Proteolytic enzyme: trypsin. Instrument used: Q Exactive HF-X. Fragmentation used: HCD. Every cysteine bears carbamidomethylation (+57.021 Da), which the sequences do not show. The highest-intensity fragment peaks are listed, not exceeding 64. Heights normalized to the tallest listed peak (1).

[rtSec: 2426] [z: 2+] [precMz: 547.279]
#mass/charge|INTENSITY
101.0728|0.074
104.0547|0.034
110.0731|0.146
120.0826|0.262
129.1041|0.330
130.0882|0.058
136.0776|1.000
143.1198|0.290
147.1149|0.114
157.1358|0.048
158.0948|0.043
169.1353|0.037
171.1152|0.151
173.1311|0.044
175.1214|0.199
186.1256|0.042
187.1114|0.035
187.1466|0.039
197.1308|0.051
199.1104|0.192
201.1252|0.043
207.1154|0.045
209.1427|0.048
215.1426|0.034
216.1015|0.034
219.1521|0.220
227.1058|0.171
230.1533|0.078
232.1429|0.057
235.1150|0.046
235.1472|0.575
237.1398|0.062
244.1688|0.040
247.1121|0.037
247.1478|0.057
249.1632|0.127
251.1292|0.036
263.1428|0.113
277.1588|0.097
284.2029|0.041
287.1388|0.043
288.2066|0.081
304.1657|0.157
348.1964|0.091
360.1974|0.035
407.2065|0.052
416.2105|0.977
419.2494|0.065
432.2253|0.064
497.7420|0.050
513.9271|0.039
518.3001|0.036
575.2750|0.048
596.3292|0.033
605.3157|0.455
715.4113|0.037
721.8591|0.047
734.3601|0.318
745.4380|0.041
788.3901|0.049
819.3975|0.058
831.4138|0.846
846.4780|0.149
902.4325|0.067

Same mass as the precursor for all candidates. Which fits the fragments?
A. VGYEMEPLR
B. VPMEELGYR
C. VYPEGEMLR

Answer: C
b and y ion matches: 3 for A, 3 for B and 10 for C.

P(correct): 99%
Peak assignments: Imm-Y 136.08 | y7++ 416.21 | y7 831.41 | a2 235.15 | y5 605.32 | y6 734.36 | y1 175.12 | internal PE-CO 199.11 | internal PE 227.11 | b2 263.14 | y2 288.21 | y3 419.25 | y7-H2O++ 407.21 | y8++ 497.74 | y1-NH3 158.09 | b3 360.20 | Imm-M 104.05